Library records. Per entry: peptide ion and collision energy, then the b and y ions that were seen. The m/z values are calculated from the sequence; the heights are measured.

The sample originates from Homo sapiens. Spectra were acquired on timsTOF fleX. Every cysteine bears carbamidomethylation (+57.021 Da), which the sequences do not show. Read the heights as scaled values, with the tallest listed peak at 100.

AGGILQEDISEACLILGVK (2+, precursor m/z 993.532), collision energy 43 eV
```text
#1 873.523[100] y8
#2 897.468[66] b9
#3 984.500[49] b10
#4 1002.565[71] y9
#5 1089.597[62] y10
#6 1113.542[53] b11
#7 1202.681[37] y11
```

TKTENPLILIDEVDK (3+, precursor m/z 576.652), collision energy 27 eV
```text
#1 784.420[88] b7
#2 831.446[100] y7
#3 897.504[22] b8
#4 944.530[98] y8
#5 1010.588[75] b9
#6 1057.614[41] y9
```

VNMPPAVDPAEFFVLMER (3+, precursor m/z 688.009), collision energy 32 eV
```text
#1 824.397[16] b8
#2 859.435[53] y15²⁺
#3 924.955[53] y16²⁺
#4 941.491[100] y7
#5 992.487[25] b10
#6 1070.534[38] y8
#7 1121.530[25] b11
#8 1141.571[35] y9
```

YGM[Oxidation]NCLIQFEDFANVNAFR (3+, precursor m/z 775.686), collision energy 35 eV
```text
#1 791.416[21] y7
#2 868.369[94] b7
#3 922.443[62] y15²⁺
#4 938.484[28] y8
#5 979.465[26] y16²⁺
#6 996.428[92] b8
#7 1053.511[100] y9
#8 1182.554[79] y10
```

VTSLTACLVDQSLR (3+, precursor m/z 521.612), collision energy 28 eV
```text
#1 717.389[100] y6
#2 830.473[14] y7
#3 846.439[66] b8
#4 990.504[56] y8
#5 1061.541[73] y9
#6 1162.589[86] y10
```

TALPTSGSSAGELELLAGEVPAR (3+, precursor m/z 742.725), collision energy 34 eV
```text
#1 925.547[78] y9
#2 971.000[100] y20²⁺
#3 1054.589[67] y10
#4 1059.495[57] b12
```

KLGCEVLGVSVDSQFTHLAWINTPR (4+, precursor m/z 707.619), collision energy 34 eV
```text
#1 478.765[18] b9²⁺
#2 687.349[5] b6
#3 800.433[67] b7
#4 843.423[7] y14²⁺
#5 857.455[67] b8
#6 892.958[34] y15²⁺
#7 929.462[24] b17²⁺
#8 936.474[80] y16²⁺
#9 956.523[40] b9
#10 970.547[22] y8
#11 986.004[35] b18²⁺
#12 986.008[33] y17²⁺
#13 1014.518[100] y18²⁺
#14 1021.522[20] b19²⁺
#15 1043.555[61] b10
#16 1071.061[23] y19²⁺
#17 1107.606[23] y9
#18 1114.562[15] b20²⁺
```

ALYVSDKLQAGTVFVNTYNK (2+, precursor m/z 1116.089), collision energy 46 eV
```text
#1 885.446[100] y7
#2 890.498[25] b8
#3 1018.557[77] b9
#4 1085.563[85] y9
#5 1089.594[85] b10
```